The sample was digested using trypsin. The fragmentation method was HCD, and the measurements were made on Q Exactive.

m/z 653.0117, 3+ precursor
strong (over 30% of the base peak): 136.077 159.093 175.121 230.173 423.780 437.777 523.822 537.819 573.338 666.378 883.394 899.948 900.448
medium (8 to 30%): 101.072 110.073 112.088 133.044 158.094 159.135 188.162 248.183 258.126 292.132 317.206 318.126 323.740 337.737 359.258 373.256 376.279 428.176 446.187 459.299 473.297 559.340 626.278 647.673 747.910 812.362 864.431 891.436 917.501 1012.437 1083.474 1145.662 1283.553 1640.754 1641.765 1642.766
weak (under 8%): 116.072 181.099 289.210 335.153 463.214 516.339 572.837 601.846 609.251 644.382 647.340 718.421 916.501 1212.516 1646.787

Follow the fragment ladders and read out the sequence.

Precursor m/z 653.0117, charge 3+, neutral mass 1956.013 Da.

Reading from the C-terminal end, the y series starts at water plus a proton (19.018):
y1 175.121: +156.103 = R
y2 335.153: +160.032 = C(+57.02)
y3 463.214: +128.061 = Q
y4 626.278: +163.064 = Y
y5 812.362: +186.084 = W
y6 883.394: +71.032 = A
y7 1012.437: +129.043 = E
y8 1083.474: +71.037 = A
y9 1212.516: +129.042 = E
y10 1283.553: +71.037 = A
MH+ minus the last y ion: 673.47 = tentatively K(+229.16) + S, after taking off the terminal +229.16, order unknown

The b-ion series, read from the N-terminus, with a start of 1.007 (one proton):
b1 317.206: +316.199 = S with the terminal +229.16
b ion 1145.662: +828.456 = unidentified residues

Joining the ladders at b 317.206 and y 1283.553: 357.27 = K(+229.16)

This spectrum was matched to (+229.16)-SK(+229.16)AEAEAWYQC(+57.02)R, which has a computed mass of 1955.993 Da.

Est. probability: 99%
Annotation: [(101.072, "Imm-Q"), (112.088, "Imm-R-NH3"), (133.044, "Imm-C(cam)"), (136.077, "Imm-Y"), (158.094, "y1-NH3"), (159.093, "Imm-W"), (175.121, "y1"), (230.173, "intact tag"), (258.126, "AW internal"), (289.210, "a1"), (292.132, "YQ internal"), (317.206, "b1"), (318.126, "y2-NH3"), (335.153, "y2"), (337.737, "b2++"), (373.256, "b3++"), (437.777, "b4++"), (446.187, "y3-NH3"), (463.214, "y3"), (473.297, "b5++"), (537.819, "b6++"), (573.338, "b7++"), (609.251, "y4-NH3"), (626.278, "y4"), (647.340, "precursor-NH3+++"), (647.673, "precursor-NH3+++ 13C"), (666.378, "b8++"), (747.910, "b9++"), (812.362, "y5"), (883.394, "y6"), (1012.437, "y7"), (1083.474, "y8"), (1145.662, "b7"), (1212.516, "y9"), (1283.553, "y10")]